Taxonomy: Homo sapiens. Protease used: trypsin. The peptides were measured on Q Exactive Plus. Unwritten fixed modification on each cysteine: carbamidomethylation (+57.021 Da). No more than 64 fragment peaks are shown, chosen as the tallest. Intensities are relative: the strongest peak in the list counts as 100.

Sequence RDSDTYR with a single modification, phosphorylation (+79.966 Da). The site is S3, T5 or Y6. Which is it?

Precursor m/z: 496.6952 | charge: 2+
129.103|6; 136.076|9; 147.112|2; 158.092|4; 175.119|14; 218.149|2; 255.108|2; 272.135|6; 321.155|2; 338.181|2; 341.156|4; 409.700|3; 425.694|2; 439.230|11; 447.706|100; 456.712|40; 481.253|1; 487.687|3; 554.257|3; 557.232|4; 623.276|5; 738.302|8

Modification site S3, peptide RDS(ph)DTYR. Checked against y(3) at 439.230 and y(4) at 554.257: S3 fits, no fit for T5. y(2) at 338.181, y(3) at 439.230 and y(4) at 554.257 can be matched with the modification on S3, but not with it on Y6.

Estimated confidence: 0.99
Matched peaks:
m/z 136.076: immonium Y
m/z 158.092: y(1)-NH3
m/z 175.119: y(1)
m/z 255.108: b(2)-NH3
m/z 272.135: b(2)
m/z 321.155: y(2)-NH3
m/z 338.181: y(2)
m/z 341.156: b(3)-H3PO4
m/z 439.230: y(3)
m/z 447.706: precursor-H3PO4++
m/z 487.687: precursor-H2O++
m/z 554.257: y(4)
m/z 557.232: b(5)-H3PO4
m/z 623.276: y(5)-H3PO4
m/z 738.302: y(6)-H3PO4